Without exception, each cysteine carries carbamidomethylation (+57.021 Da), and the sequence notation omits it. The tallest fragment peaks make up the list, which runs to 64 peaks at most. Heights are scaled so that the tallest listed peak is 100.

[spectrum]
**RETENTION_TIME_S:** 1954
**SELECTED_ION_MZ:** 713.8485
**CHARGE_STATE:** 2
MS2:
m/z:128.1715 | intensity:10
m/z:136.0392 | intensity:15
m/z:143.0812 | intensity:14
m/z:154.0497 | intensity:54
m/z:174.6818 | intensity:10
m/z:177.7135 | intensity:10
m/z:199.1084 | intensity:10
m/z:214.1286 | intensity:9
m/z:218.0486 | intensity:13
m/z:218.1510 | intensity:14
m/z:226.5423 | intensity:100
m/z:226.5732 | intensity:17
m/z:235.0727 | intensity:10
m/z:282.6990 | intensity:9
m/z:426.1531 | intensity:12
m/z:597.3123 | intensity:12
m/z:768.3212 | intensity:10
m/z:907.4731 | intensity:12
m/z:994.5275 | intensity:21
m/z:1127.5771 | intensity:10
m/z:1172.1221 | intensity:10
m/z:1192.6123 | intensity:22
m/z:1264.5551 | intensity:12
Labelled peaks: 1192.6123 y11, 994.5275 y9, 218.1510 y2, 907.4731 y8, 235.0727 b2
Shortlist:
1) SM[+15.9949]PTSAQIDYVAK: 0.90
Modifications: oxidation on M2
Formula: C61H99N15O22S
Monoisotopic mass: 1425.6810 Da
Precursor error: +1.0 ppm
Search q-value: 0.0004
Precursor neutral mass: 1425.682 Da

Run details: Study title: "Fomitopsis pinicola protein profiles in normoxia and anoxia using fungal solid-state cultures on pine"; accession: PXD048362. Derived from Fomitopsis pinicola. Protein cleavage by trypsin. Run on Orbitrap Exploris 480.